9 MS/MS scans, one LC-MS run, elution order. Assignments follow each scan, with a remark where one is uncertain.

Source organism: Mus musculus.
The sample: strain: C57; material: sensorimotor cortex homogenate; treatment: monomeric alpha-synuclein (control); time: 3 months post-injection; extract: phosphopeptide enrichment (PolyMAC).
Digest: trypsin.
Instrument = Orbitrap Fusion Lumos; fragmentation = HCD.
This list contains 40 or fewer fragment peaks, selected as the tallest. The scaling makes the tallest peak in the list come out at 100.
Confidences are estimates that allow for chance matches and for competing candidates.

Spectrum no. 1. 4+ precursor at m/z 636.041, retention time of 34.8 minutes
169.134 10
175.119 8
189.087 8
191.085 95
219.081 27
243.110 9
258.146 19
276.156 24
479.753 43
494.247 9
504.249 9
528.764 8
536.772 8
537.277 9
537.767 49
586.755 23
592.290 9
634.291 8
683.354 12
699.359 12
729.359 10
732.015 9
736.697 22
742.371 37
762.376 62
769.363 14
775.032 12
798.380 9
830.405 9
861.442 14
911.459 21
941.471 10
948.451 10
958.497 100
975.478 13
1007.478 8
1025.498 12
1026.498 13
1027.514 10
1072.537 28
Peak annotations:
m/z 276.156: y(2)
m/z 762.376: y(6)
m/z 861.442: y(7)
m/z 958.497: y(8)
m/z 479.753: y(8)++
m/z 1072.537: y(9)
m/z 536.772: y(9)++
m/z 732.015: y(18)+++
m/z 775.032: y(19)+++
m/z 219.081: b(2)
m/z 258.146: y(2)-H2O
m/z 941.471: y(8)-NH3
m/z 592.290: y(10)-NH3++
m/z 191.085: a(2)
m/z 243.110: int. NQ
m/z 683.354: int. PVSQRD
m/z 537.277: y(9)++ M+1
Call: SMESLRQDS(+79.97)LNQNPVSQRDEK
Conf.: 50%
Other candidates: SMES(+79.97)LRQDSLNQNPVSQRDEK (confidence 35%)
The fragments leave the site open.

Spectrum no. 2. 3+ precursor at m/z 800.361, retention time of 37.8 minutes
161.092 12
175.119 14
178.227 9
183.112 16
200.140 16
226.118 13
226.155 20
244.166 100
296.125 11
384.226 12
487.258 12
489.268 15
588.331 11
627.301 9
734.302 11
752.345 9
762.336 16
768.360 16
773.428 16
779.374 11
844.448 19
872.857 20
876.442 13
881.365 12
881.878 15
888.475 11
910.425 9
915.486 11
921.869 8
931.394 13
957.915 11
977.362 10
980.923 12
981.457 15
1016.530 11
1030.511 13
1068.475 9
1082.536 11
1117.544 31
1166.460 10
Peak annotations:
m/z 244.166: y(2)
m/z 489.268: y(5)
m/z 588.331: y(6)
m/z 844.448: y(9)
m/z 915.486: y(10)
m/z 1030.511: y(11)
m/z 1117.544: y(12)
m/z 226.155: y(2)-H2O
m/z 384.226: y(4)-H2O
m/z 161.092: a(2)
Call: STSDKPSS(+79.97)PESVSDAANAVSGTPK
Conf.: 40%
Other candidates: STSDKPS(+79.97)SPESVSDAANAVSGTPK (confidence 15%); S(+79.97)TSDKPSSPESVSDAANAVSGTPK (confidence 15%); STSDKPSSPES(+79.97)VSDAANAVSGTPK (confidence 10%)
The fragments leave the site open.

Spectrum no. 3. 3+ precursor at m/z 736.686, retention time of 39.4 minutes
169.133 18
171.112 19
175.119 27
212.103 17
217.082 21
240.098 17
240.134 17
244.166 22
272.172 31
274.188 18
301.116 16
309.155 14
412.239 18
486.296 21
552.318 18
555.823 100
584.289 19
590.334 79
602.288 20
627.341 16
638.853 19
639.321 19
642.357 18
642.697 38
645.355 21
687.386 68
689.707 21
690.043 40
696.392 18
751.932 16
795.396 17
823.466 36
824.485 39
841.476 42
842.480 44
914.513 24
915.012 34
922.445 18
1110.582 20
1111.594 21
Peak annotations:
m/z 244.166: y(2)
m/z 645.355: y(6)
m/z 841.476: y(8)
m/z 171.112: b(2)
m/z 627.341: y(6)-H2O
m/z 823.466: y(8)-H2O
m/z 412.239: y(8)-H2O++
m/z 1110.582: y(11)-H3PO4
m/z 842.480: y(8) M+1
m/z 1111.594: y(11)-H3PO4 M+1
Call: VADGQISTEVS(+79.97)EAPVASDKPK
Conf.: 50%
Other candidates: VADGQISTEVSEAPVAS(+79.97)DKPK (confidence 30%)
The fragments leave the site open.

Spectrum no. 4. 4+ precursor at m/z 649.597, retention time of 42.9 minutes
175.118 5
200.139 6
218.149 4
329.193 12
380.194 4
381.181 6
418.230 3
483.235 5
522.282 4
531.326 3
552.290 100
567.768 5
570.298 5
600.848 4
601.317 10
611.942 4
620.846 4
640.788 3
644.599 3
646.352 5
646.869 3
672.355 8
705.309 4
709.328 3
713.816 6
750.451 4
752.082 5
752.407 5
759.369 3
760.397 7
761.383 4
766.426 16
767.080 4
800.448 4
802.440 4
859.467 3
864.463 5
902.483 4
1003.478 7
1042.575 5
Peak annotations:
m/z 218.149: y(2)
m/z 672.355: y(6)
m/z 800.448: y(7)
m/z 1042.575: y(9)
m/z 646.869: y(11)++
m/z 766.426: y(14)++
m/z 902.483: y(17)++
m/z 200.139: b(2)
Call: AKTS(+79.97)PVKSNAPAAHLEIKPDELAK
Conf.: 75%
Other candidates: AKT(+79.97)SPVKSNAPAAHLEIKPDELAK (confidence 10%)
The fragments leave the site open.

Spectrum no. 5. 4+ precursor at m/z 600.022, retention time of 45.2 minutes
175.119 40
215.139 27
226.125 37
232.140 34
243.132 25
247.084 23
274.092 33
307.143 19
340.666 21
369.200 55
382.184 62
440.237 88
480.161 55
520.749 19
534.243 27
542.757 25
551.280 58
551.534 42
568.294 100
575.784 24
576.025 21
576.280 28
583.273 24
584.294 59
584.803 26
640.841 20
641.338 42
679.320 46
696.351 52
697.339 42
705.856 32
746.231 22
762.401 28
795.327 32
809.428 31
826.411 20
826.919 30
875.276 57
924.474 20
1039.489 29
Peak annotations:
m/z 175.119: y(1)
m/z 232.140: y(2)
m/z 369.200: y(3)
m/z 440.237: y(4)
m/z 568.294: y(5)
m/z 696.351: y(6)
m/z 809.428: y(7)
m/z 924.474: y(8)
m/z 1039.489: y(9)
m/z 584.294: y(10)++
m/z 640.841: y(11)++
m/z 826.411: y(14)++
m/z 551.280: y(14)+++
m/z 746.231: b(6)
m/z 875.276: b(7)
m/z 679.320: y(6)-NH3
m/z 575.784: y(10)-NH3++
m/z 480.161: b(4)-H3PO4
m/z 215.139: int. EL-CO
m/z 243.132: int. EL
m/z 576.280: y(10)-NH3++ M+1
m/z 826.919: y(14)++ M+1
Call: RS(+79.97)SS(+79.97)PAELELKDDLQQAHGR
Conf.: 50%
Other candidates: RSS(+79.97)S(+79.97)PAELELKDDLQQAHGR (confidence 30%); RS(+79.97)S(+79.97)SPAELELKDDLQQAHGR (confidence 20%)
The fragments leave the site open.

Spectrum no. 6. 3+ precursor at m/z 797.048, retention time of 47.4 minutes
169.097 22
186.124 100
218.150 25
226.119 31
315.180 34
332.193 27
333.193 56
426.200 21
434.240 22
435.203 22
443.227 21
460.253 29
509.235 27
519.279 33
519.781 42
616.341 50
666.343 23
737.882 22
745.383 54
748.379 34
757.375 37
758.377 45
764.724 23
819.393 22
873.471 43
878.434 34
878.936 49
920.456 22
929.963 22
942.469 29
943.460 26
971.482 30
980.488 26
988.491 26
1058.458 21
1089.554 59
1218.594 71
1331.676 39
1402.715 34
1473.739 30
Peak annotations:
m/z 218.150: y(2)
m/z 332.193: y(3)
m/z 460.253: y(4)
m/z 616.341: y(6)
m/z 745.383: y(7)
m/z 873.471: y(8)
m/z 1089.554: y(10)
m/z 1218.594: y(11)
m/z 1331.676: y(12)
m/z 666.343: y(12)++
m/z 1402.715: y(13)
m/z 1473.739: y(14)
m/z 186.124: b(2)
m/z 333.193: b(3)
m/z 434.240: b(4)
m/z 1058.458: b(10)
m/z 443.227: y(4)-NH3
m/z 971.482: y(9)-NH3
m/z 878.936: y(17)-H3PO4++
m/z 169.097: b(2)-NH3
m/z 315.180: b(3)-H2O
m/z 980.488: b(19)-H3PO4++
Call: GKFTTS(+79.97)DVAAIETDKEGVQNAK
Conf.: 95%
Other candidates: none found

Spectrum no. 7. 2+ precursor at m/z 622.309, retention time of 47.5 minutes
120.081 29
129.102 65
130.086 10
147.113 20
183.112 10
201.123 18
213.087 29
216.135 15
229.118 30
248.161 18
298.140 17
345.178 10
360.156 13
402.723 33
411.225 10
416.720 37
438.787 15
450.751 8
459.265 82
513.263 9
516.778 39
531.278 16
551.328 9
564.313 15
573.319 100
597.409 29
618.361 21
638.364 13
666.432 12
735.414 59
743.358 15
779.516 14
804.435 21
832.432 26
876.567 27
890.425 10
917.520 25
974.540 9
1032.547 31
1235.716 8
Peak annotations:
m/z 147.113: y(1)
m/z 551.328: y(4)
m/z 638.364: y(5)
m/z 735.414: y(6)
m/z 229.118: b(2)
m/z 129.102: y(1)-H2O
m/z 130.086: y(1)-NH3
m/z 804.435: y(7)-H3PO4
m/z 402.723: y(7)-H3PO4++
m/z 917.520: y(8)-H3PO4
m/z 459.265: y(8)-H3PO4++
m/z 1032.547: y(9)-H3PO4
m/z 516.778: y(9)-H3PO4++
m/z 411.225: b(4)-H3PO4
m/z 201.123: a(2)
m/z 573.319: parent-H3PO4++
m/z 120.081: F immonium
Call: IDIS(+79.97)PSTFRK
Conf.: 99%
Other candidates: none found

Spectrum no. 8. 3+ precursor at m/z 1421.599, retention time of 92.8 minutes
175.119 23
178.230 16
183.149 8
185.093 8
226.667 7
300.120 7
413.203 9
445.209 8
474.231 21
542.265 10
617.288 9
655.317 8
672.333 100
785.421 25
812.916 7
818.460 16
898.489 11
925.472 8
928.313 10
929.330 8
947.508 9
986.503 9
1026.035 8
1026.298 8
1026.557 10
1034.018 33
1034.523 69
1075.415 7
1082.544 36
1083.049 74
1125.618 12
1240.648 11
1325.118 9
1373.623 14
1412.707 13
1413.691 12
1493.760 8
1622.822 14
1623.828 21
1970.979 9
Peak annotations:
m/z 175.119: y(1)
m/z 474.231: y(4)
m/z 672.333: y(6)
m/z 785.421: y(7)
m/z 898.489: y(8)
m/z 1026.557: y(9)
m/z 1125.618: y(10)
m/z 1240.648: y(11)
m/z 1412.707: y(13)
m/z 1622.822: y(15)
m/z 1034.018: y(19)++
m/z 1082.544: y(20)++
m/z 655.317: y(6)-NH3
m/z 185.093: int. SP
m/z 300.120: int. PDS
m/z 445.209: int. PPYS
m/z 1034.523: y(19)++ M+1
m/z 1083.049: y(20)++ M+1
m/z 1623.828: y(15) M+1
Call: DC(+57.02)FPY(+79.97)NNYPDSDDDTEAPPPYSPIGDDVQLLPTPSDR
Conf.: 45%
Other candidates: DC(+57.02)FPYNNY(+79.97)PDSDDDTEAPPPYSPIGDDVQLLPTPSDR (confidence 20%); DC(+57.02)FPYNNYPDS(+79.97)DDDTEAPPPYSPIGDDVQLLPTPSDR (confidence 15%); DC(+57.02)FPYNNYPDSDDDT(+79.97)EAPPPYSPIGDDVQLLPTPSDR (confidence 5%)
The fragments leave the site open.

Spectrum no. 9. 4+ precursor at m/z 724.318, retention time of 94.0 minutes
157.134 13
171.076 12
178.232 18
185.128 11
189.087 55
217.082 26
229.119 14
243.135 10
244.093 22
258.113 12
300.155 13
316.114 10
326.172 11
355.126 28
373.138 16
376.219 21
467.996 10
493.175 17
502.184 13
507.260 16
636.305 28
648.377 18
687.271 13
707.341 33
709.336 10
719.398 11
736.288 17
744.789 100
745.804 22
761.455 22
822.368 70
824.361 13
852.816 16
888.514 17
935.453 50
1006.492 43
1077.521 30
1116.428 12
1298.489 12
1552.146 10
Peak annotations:
m/z 376.219: y(3)
m/z 507.260: y(4)
m/z 636.305: y(5)
m/z 707.341: y(6)
m/z 822.368: y(7)
m/z 935.453: y(8)
m/z 1006.492: y(9)
m/z 1077.521: y(10)
m/z 217.082: b(2)
m/z 852.816: b(16)++
m/z 189.087: a(2)
m/z 157.134: int. AI-CO
m/z 185.128: int. AI
m/z 229.119: int. DL
m/z 243.135: int. IE
m/z 244.093: int. QD
m/z 300.155: int. DLA
m/z 316.114: int. DAE
m/z 355.126: int. EQD-H2O
m/z 373.138: int. EQD
Call: SEPSS(+79.97)PDHGSSAIEQDLAALDAEMTQK
Conf.: 50%
Other candidates: SEPS(+79.97)SPDHGSSAIEQDLAALDAEMTQK (confidence 15%); SEPSSPDHGSS(+79.97)AIEQDLAALDAEMTQK (confidence 15%); SEPSSPDHGS(+79.97)SAIEQDLAALDAEMTQK (confidence 10%)
The fragments leave the site open.